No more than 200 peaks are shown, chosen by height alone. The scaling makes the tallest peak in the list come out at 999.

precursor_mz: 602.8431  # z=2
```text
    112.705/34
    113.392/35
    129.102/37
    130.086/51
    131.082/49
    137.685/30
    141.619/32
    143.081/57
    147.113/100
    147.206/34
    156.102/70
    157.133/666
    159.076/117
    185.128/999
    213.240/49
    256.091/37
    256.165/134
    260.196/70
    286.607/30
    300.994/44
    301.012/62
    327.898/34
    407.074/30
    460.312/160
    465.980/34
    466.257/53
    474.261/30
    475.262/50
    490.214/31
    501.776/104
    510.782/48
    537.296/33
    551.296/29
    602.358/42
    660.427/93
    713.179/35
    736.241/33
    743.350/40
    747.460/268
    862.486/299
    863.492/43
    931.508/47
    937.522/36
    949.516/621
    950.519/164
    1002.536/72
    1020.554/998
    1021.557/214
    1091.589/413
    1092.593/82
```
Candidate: LAASDSK(lac)SLLK (confidence 90%)
Mass error: +0.5 ppm | Explained intensity: 88% | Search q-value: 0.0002 | Order not fixed by the main ion series: S8-L9
Annotation: 147.113 [y1], 260.196 [y2], 460.312 [y4], 660.427 [y5], 747.460 [y6], 862.486 [y7], 949.516 [y8], 475.262 [y8^2+], 1020.554 [y9], 510.782 [y9^2+], 1091.589 [y10], 185.128 [b2], 256.165 [b3], 129.102 [y1-H2O], 130.086 [y1-NH3], 931.508 [y8-H2O], 466.257 [y8-H2O^2+], 1002.536 [y9-H2O], 501.776 [y9-H2O^2+], 537.296 [y10-H2O^2+], 157.133 [a2], 131.082 [int AS-CO], 143.081 [int AA], 159.076 [int AS], 490.214 [int SDSK(lac)], 863.492 [y7 iso1], 950.519 [y8 iso1], 1021.557 [y9 iso1], 1092.593 [y10 iso1]

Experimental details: organism=Frankliniella sp. BIOUG14947-G11. Sample conditions: material: whole insect; extract: anti-lactyllysine immunoaffinity enrichment. Proteolytic enzyme: trypsin. Fragmentation was carried out by HCD, with Q Exactive HF as the instrument.